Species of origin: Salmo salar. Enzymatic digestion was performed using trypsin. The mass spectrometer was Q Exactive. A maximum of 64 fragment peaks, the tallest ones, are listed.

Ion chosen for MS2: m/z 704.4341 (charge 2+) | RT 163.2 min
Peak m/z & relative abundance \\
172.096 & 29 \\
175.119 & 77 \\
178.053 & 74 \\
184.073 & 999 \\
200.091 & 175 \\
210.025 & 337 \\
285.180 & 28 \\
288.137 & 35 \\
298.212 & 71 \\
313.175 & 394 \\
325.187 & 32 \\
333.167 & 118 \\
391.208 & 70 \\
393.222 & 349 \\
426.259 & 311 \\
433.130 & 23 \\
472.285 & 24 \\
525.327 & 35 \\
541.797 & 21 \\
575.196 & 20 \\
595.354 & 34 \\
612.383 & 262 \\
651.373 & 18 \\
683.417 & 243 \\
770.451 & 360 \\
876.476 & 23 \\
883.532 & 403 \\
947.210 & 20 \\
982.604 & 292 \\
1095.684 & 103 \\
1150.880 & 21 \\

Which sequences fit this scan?
GAALLVLSAPNLLR (99%)

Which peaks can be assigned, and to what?
175.119: y1
612.383: y5
683.417: y6
770.451: y7
883.532: y8
982.604: y9
1095.684: y10
595.354: y5-NH3
298.212: int ALL
325.187: int PNL

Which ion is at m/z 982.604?
That peak, m/z 982.604, is y9: the last 9 residues (VLSAPNLLR), charge 1+.

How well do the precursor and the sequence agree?
Error -5.2 ppm vs. calculated m/z 704.4377.